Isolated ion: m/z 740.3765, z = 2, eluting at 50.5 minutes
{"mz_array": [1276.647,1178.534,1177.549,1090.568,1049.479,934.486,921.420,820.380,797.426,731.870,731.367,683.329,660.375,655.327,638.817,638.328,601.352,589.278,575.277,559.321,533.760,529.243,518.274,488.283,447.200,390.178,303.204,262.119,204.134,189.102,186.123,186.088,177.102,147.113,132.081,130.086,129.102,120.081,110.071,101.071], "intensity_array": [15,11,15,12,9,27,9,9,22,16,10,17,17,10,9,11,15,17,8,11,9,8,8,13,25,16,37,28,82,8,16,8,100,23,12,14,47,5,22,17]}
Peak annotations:
| m/z | ion |
|---|---|
| 101.071 | immonium Q |
| 110.071 | immonium H |
| 120.081 | immonium F |
| 129.102 | y1-H2O+ |
| 130.086 | y1-NH3+ |
| 147.113 | y1+ |
| 177.102 | a1+ |
| 186.088 | int(GQ) |
| 186.123 | y2-H2O+ |
| 204.134 | y2+ |
| 262.119 | b2+ |
| 303.204 | y3+ |
| 390.178 | b3+ |
| 447.200 | b4+ |
| 488.283 | y5+ |
| 529.243 | b5-NH3+ |
| 559.321 | y6+ |
| 589.278 | b11++ |
| 638.328 | y13++ |
| 638.817 | b12++ |
| 655.327 | a6+ |
| 660.375 | y7+ |
| 683.329 | b6+ |
| 731.367 | precursor-H2O++ |
| 731.870 | precursor-NH3++ |
| 797.426 | y8+ |
| 820.380 | b7+ |
| 921.420 | b8+ |
| 934.486 | y9+ |
| 1049.479 | b10+ |
| 1090.568 | y11+ |
| 1177.549 | b11+ |
Call: (cam)-FGQGVHHTAGQVGK
Reliability: fairly high
Modified residues: carbamidomethylation on the N-terminus
Calculated monoisotopic mass: 1478.7379 Da
Mass error: +0.4 ppm
Bond coverage: 13 of 13
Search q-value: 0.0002
From protein: Suprabasin (SBSN, Q6UWP8)
Protein positions: 278-291
Species: Homo sapiens
Neutral mass: 1478.738 Da
Stretches of unproven order: none

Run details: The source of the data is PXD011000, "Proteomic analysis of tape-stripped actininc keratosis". This sample is of Homo sapiens origin. Sample details: material: skin stratum corneum (tape strip); clinical group: normal skin. Digestion protease: trypsin. Acquisition details: instrument Q Exactive, fragmentation HCD.